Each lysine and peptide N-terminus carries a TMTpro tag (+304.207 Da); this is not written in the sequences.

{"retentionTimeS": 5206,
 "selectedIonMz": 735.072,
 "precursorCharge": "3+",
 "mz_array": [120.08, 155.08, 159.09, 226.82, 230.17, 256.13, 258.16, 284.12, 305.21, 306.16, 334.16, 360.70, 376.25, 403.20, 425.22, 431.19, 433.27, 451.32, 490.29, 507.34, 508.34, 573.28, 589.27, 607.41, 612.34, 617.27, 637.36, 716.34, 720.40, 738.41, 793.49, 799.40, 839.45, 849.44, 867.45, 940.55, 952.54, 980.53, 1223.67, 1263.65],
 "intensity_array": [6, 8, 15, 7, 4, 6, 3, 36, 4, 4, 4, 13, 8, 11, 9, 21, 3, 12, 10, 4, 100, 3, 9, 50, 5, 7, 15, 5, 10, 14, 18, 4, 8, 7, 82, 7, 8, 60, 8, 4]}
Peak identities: [(451.32, "y1"), (508.34, "y2"), (607.41, "y3"), (793.49, "y4"), (940.55, "y5"), (1223.67, "y8"), (612.34, "y8++"), (376.25, "b1"), (433.27, "b2"), (490.29, "b3"), (637.36, "b4"), (738.41, "b5"), (867.45, "b6"), (980.53, "b7"), (1263.65, "b10"), (720.40, "b5-H2O"), (849.44, "b6-H2O"), (839.45, "a6"), (952.54, "a7"), (155.08, "int(PG)"), (284.12, "int(PGE)"), (431.19, "int(PGEF)"), (617.27, "int(PGEFW)"), (716.34, "int(PGEFWV)"), (120.08, "immonium F"), (159.09, "immonium W"), (305.21, "tag ion")]
Best match: AGGFTEIPGEFWVGK
Assignment confidence: 99%
Modifications: only the fixed ones
Molecular formula: C92[13C]14H157N19[15N]4O27
Calculated mass: 2202.1970 Da
Explained intensity: 87%
Backbone bonds with an ion: 12 of 14
Taxon: Bdellovibrio bacteriovorus
Observed mass: 2202.194 Da

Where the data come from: In terms of species, the sample is from Bdellovibrio bacteriovorus HD100. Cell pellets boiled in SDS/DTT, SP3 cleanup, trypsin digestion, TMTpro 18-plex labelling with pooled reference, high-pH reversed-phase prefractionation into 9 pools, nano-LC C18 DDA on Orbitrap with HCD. Digestion: trypsin. Note that the instrument was Orbitrap Fusion Lumos.